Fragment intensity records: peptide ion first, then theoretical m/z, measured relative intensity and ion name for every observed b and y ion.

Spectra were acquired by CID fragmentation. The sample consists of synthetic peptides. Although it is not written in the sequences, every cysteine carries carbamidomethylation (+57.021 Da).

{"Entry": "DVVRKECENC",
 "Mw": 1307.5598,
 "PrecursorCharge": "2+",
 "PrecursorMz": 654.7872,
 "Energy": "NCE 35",
 "peaks": [[215.103, 11, "b_2"], [293.091, 21, "y_2"], [314.171, 4, "b_3"], [420.155, 1, "y_6++"], [422.134, 6, "y_3"], [444.224, 4, "b_7++"], [470.272, 30, "b_4"], [498.205, 10, "y_7++"], [508.745, 20, "b_8++"], [547.740, 42, "y_8++"], [565.767, 57, "b_9++"], [582.165, 26, "y_4"], [597.274, 100, "y_9++"], [598.367, 40, "b_5"], [711.207, 3, "y_5"], [727.410, 44, "b_6"], [839.302, 20, "y_6"], [887.440, 17, "b_7"], [995.403, 13, "y_7"], [1016.483, 55, "b_8"], [1094.472, 8, "y_8"], [1130.526, 21, "b_9"], [1193.540, 1, "y_9"]]}

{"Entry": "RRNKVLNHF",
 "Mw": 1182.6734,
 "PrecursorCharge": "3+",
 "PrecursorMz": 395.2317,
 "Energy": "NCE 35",
 "peaks": [[152.076, 1, "y_2++"], [157.108, 1, "b_2++"], [166.086, 25, "y_1"], [209.098, 1, "y_3++"], [214.130, 3, "b_3++"], [265.640, 1, "y_4++"], [278.177, 2, "b_4++"], [303.145, 5, "y_2"], [313.210, 2, "b_2"], [315.174, 1, "y_5++"], [327.712, 1, "b_5++"], [379.221, 2, "y_6++"], [417.188, 1, "y_3"], [427.252, 1, "b_3"], [436.243, 1, "y_7++"], [441.275, 26, "b_7++"], [509.805, 100, "b_8++"], [530.272, 2, "y_4"], [629.341, 1, "y_5"], [757.436, 1, "y_6"], [767.500, 1, "b_6"], [871.478, 1, "y_7"], [881.543, 1, "b_7"]]}

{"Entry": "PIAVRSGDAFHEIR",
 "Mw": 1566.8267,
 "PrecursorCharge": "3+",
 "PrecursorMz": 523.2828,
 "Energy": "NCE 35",
 "peaks": [[175.119, 3, "y_1"], [209.126, 1, "y_3++"], [211.144, 6, "b_2"], [269.179, 1, "b_5++"], [277.656, 14, "y_4++"], [282.181, 2, "b_3"], [288.203, 20, "y_2"], [312.695, 1, "b_6++"], [341.206, 1, "b_7++"], [351.190, 5, "y_5++"], [381.250, 1, "b_4"], [386.709, 22, "y_6++"], [398.719, 6, "b_8++"], [417.246, 10, "y_3"], [434.238, 4, "b_9++"], [444.222, 2, "y_7++"], [472.733, 1, "y_8++"], [507.772, 2, "b_10++"], [516.249, 1, "y_9++"], [537.351, 1, "b_5"], [554.305, 15, "y_4"], [576.301, 7, "b_11++"], [594.299, 3, "y_10++"], [624.383, 1, "b_6"], [640.823, 27, "b_12++"], [643.834, 12, "y_11++"], [679.352, 100, "y_12++"], [681.404, 1, "b_7"], [697.365, 3, "b_13++"], [701.373, 4, "y_5"], [735.894, 48, "y_13++"], [772.410, 8, "y_6"], [796.431, 15, "b_8"], [867.468, 5, "b_9"], [887.437, 1, "y_7"], [944.458, 1, "y_8"], [1014.537, 6, "b_10"], [1031.490, 1, "y_9"], [1151.596, 1, "b_11"], [1280.638, 1, "b_12"]]}

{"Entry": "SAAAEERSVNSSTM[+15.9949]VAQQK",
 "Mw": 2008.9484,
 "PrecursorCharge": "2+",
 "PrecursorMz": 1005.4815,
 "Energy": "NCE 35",
 "peaks": [[301.151, 4, "b_4"], [403.230, 7, "y_3"], [430.193, 4, "b_5"], [474.267, 31, "y_4"], [508.244, 3, "b_10++"], [555.266, 3, "y_10++"], [559.236, 4, "b_6"], [573.336, 16, "y_5"], [595.276, 4, "b_12++"], [715.337, 27, "b_7"], [719.317, 5, "b_14++"], [720.371, 4, "y_6"], [726.367, 16, "y_13++"], [790.888, 70, "y_14++"], [802.369, 21, "b_8"], [821.419, 8, "y_7"], [855.410, 8, "y_15++"], [868.399, 14, "b_17++"], [890.928, 19, "y_16++"], [901.437, 57, "b_9"], [908.451, 16, "y_8"], [926.447, 19, "y_17++"], [932.429, 24, "b_18++"], [1015.480, 42, "b_10"], [1102.512, 40, "b_11"], [1109.526, 14, "y_10"], [1189.544, 16, "b_12"], [1208.594, 11, "y_11"], [1290.592, 38, "b_13"], [1295.626, 15, "y_12"], [1437.627, 18, "b_14"], [1536.696, 100, "b_15"], [1580.770, 6, "y_14"], [1607.733, 58, "b_16"], [1735.792, 35, "b_17"]]}

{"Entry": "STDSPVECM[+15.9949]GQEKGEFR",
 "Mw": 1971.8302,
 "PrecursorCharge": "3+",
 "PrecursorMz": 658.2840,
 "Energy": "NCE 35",
 "peaks": [[189.087, 1, "b_2"], [226.119, 1, "y_3++"], [254.629, 1, "y_4++"], [304.114, 3, "b_3"], [322.187, 6, "y_2"], [383.198, 1, "y_6++"], [391.146, 10, "b_4"], [447.227, 1, "y_7++"], [451.230, 1, "y_3"], [475.738, 1, "y_8++"], [488.199, 1, "b_5"], [508.251, 2, "y_4"], [549.256, 3, "y_9++"], [587.267, 3, "b_6"], [629.271, 11, "y_10++"], [636.346, 1, "y_5"], [693.792, 9, "y_11++"], [716.310, 1, "b_7"], [733.300, 1, "b_13++"], [743.327, 7, "y_12++"], [765.389, 1, "y_6"], [791.853, 100, "y_13++"], [826.332, 3, "b_15++"], [835.369, 37, "y_14++"], [876.340, 1, "b_8"], [892.883, 93, "y_15++"], [893.448, 93, "y_7"], [943.406, 1, "y_16++"], [950.469, 1, "y_8"], [1023.376, 1, "b_9"], [1080.397, 1, "b_10"], [1097.504, 1, "y_9"], [1208.456, 1, "b_11"], [1257.535, 1, "y_10"]]}

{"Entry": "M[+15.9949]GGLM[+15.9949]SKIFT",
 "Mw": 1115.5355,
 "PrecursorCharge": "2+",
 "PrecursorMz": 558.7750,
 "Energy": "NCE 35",
 "peaks": [[205.064, 2, "b_2"], [262.086, 2, "b_3"], [267.134, 27, "y_2"], [298.176, 1, "y_5++"], [369.170, 3, "b_7++"], [375.170, 3, "b_4"], [380.218, 1, "y_3"], [425.712, 20, "b_8++"], [428.236, 1, "y_7++"], [485.257, 48, "y_9++"], [499.246, 100, "b_9++"], [508.313, 4, "y_4"], [522.205, 8, "b_5"], [595.345, 4, "y_5"], [609.237, 2, "b_6"], [737.332, 11, "b_7"], [742.380, 5, "y_6"], [850.416, 74, "b_8"], [855.464, 1, "y_7"], [912.486, 1, "y_8"], [969.507, 1, "y_9"], [997.485, 13, "b_9"]]}

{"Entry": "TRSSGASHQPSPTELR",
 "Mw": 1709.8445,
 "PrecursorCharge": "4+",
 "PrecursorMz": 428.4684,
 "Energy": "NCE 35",
 "peaks": [[173.098, 1, "b_3++"], [175.119, 2, "y_1"], [209.126, 1, "y_3++"], [216.614, 1, "b_4++"], [245.124, 1, "b_5++"], [258.156, 2, "b_2"], [262.128, 1, "b_8+++"], [280.643, 5, "b_6++"], [288.203, 7, "y_2"], [304.814, 2, "b_9+++"], [308.177, 33, "y_5++"], [324.159, 1, "b_7++"], [337.165, 2, "b_10+++"], [345.188, 11, "b_3"], [355.521, 1, "y_9+++"], [366.176, 100, "b_11+++"], [384.532, 4, "y_10+++"], [392.688, 15, "b_8++"], [398.527, 2, "b_12+++"], [400.219, 3, "y_7++"], [408.211, 18, "y_11+++"], [417.246, 50, "y_3"], [432.209, 2, "b_13+++"], [432.220, 2, "b_4"], [456.718, 54, "b_9++"], [464.248, 1, "y_8++"], [475.224, 2, "b_14+++"], [489.242, 6, "b_5"], [505.244, 8, "b_10++"], [512.918, 4, "b_15+++"], [518.293, 5, "y_4"], [532.778, 8, "y_9++"], [537.273, 4, "y_15+++"], [548.760, 68, "b_11++"], [560.279, 6, "b_6"], [576.294, 2, "y_10++"], [597.286, 59, "b_12++"], [611.812, 1, "y_11++"], [615.346, 30, "y_5"], [640.323, 1, "y_12++"], [647.311, 3, "b_7"], [683.839, 1, "y_13++"], [702.378, 1, "y_6"], [712.332, 1, "b_14++"], [727.355, 1, "y_14++"], [784.370, 1, "b_8"], [799.431, 1, "y_7"], [805.406, 1, "y_15++"], [912.428, 1, "b_9"], [927.489, 1, "y_8"], [1009.481, 1, "b_10"]]}

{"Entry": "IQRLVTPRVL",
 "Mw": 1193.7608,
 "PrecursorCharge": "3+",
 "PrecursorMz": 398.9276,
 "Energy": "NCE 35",
 "peaks": [[132.102, 1, "y_1"], [194.139, 1, "y_3++"], [199.629, 1, "b_3++"], [231.170, 1, "y_2"], [242.150, 30, "b_2"], [242.666, 30, "y_4++"], [256.171, 5, "b_4++"], [293.190, 24, "y_5++"], [305.705, 26, "b_5++"], [342.724, 43, "y_6++"], [356.229, 39, "b_6++"], [387.271, 26, "y_3"], [398.251, 1, "b_3"], [399.266, 1, "y_7++"], [404.756, 1, "b_7++"], [477.316, 25, "y_8++"], [482.806, 1, "b_8++"], [484.324, 100, "y_4"], [511.335, 6, "b_4"], [532.340, 13, "b_9++"], [541.346, 53, "y_9++"], [585.372, 49, "y_5"], [610.404, 16, "b_5"], [684.440, 3, "y_6"], [711.451, 6, "b_6"], [797.524, 1, "y_7"]]}

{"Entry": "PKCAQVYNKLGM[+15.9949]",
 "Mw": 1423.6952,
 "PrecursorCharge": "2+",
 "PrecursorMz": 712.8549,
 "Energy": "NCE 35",
 "peaks": [[223.075, 5, "y_2"], [226.155, 16, "b_2"], [336.159, 8, "y_3"], [371.184, 2, "y_6++"], [386.186, 14, "b_3"], [424.210, 1, "b_7++"], [457.223, 9, "b_4"], [464.254, 16, "y_4"], [481.232, 3, "b_8++"], [520.266, 3, "y_9++"], [545.279, 20, "b_9++"], [578.297, 27, "y_5"], [585.281, 20, "b_5"], [600.281, 5, "y_10++"], [601.821, 100, "b_10++"], [630.332, 52, "b_11++"], [664.328, 24, "y_11++"], [684.350, 60, "b_6"], [741.360, 61, "y_6"], [840.428, 39, "y_7"], [847.413, 24, "b_7"], [961.456, 15, "b_8"], [968.487, 13, "y_8"], [1039.524, 22, "y_9"], [1089.551, 19, "b_9"], [1199.555, 32, "y_10"], [1202.635, 16, "b_10"], [1259.656, 9, "b_11"]]}